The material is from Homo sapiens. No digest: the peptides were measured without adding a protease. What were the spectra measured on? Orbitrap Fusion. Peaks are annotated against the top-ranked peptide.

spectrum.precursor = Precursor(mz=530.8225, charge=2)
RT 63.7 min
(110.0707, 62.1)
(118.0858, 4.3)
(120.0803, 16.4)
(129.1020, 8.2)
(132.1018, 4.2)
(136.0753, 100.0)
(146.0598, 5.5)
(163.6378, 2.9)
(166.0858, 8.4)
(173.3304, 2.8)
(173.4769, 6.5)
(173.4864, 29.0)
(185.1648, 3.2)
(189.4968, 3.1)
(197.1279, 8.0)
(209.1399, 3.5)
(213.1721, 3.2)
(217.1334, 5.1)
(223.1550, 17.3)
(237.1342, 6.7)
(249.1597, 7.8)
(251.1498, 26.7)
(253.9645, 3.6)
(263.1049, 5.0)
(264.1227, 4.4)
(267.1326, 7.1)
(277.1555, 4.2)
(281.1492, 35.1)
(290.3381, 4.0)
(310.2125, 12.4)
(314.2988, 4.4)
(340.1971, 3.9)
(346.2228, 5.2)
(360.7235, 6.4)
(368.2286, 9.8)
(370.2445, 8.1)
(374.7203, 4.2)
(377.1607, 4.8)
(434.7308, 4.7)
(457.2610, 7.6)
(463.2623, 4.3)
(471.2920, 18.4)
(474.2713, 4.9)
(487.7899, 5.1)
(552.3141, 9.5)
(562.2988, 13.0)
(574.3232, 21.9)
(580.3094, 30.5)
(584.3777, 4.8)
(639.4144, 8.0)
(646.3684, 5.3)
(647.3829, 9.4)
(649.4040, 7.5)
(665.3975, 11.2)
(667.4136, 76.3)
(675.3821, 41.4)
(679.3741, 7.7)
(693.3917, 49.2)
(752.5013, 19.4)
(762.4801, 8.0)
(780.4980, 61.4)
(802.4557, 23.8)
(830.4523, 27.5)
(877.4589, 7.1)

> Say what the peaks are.
- y_1, 118.0858
- immonium Y, 136.0753
- y_2, 281.1492
- internal-LPV, 310.2125
- b_3-H2O, 340.1971
- b_4, 471.2920
- a_6, 639.4144
- b_6-H2O, 649.4040
- b_6, 667.4136
- a_7, 752.5013
- b_7-H2O, 762.4801
- b_7, 780.4980

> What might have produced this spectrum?
1. KQTLPVIYV - 98%